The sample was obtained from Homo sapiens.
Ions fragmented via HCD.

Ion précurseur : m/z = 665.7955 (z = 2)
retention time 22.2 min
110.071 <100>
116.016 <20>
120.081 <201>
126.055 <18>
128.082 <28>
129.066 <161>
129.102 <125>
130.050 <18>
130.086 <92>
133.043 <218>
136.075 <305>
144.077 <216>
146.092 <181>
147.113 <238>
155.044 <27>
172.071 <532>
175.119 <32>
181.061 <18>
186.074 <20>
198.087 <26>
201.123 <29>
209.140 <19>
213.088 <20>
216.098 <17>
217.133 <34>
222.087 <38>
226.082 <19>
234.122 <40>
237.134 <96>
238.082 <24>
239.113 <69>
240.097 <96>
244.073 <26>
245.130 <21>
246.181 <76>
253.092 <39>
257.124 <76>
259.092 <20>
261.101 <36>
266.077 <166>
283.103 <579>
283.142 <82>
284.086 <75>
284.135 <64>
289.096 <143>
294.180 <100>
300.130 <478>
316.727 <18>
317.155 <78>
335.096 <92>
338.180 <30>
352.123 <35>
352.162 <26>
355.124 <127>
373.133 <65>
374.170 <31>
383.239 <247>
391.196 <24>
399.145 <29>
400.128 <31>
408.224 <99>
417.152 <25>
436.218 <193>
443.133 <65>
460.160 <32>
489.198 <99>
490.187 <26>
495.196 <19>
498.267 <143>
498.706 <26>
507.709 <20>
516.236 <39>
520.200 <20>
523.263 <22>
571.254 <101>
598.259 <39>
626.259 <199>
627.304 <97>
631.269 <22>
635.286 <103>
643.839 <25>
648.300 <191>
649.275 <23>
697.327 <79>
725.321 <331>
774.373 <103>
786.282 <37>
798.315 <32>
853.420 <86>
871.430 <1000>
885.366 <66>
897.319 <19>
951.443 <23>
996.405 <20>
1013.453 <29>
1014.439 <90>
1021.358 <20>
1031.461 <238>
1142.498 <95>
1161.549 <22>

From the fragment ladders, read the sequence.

The precursor appears at m/z 665.7955 with charge 2+; its neutral mass is 1329.576 Da.

y fragments, read from the C-terminus, starting with one water and one proton (19.018):
y1 147.113: +128.095 = K
y2 246.181: +99.068 = V
y3 383.239: +137.058 = H
y4 498.267: +115.028 = D
y5 627.304: +129.037 = E
y6 774.373: +147.069 = F
y7 871.430: +97.057 = P
y8 1031.461: +160.031 = C(+57.02)
Remainder from the last y ion to MH+: 299.12 = a stretch of undetermined residues

b series | from N-terminus | start H+ (1.007):
b ion 172.071: +171.064 = a gap, perhaps G + N
b ion 300.130: +128.059 = Q
b ion 460.160: +160.030 = C(+57.02)

From these steps alone: {171.064}QC(cam)PFEDHVK.

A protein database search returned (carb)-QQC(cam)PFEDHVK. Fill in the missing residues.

Gap 171.064 -> (carb)-Q (171.064)
Total: 1329.577 Da calculated, 1329.576 Da from the precursor.

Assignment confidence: secure
Fragment annotation: 871.43 y7; 283.10 b2-NH3; 172.07 b1; 300.13 b2; 725.32 internal PFEDHV; 383.24 y3; 147.11 y1; 1031.46 y8; 133.04 imm C(cam); 144.08 a1; 120.08 imm F; 626.26 internal PFEDH; 436.22 y7^2; 289.10 internal QC(cam); 498.27 y4; 129.10 y1-H2O; 774.37 y6; 571.25 y9-H2O^2; 110.07 imm H; 489.20 internal PFED; 627.30 y5; 237.13 internal HV; 1142.50 y9-NH3; 130.09 y1-NH3; 1014.44 y8-NH3; 853.42 y7-H2O; 246.18 y2; 443.13 b3-NH3; 516.24 y8^2; 253.09 internal DH; 261.10 internal QC(cam)-CO; 217.13 internal PF-CO; 460.16 b3; 374.17 internal PFE; 1013.45 y8-H2O; 352.16 internal DHV; 245.13 internal PF; 209.14 internal HV-CO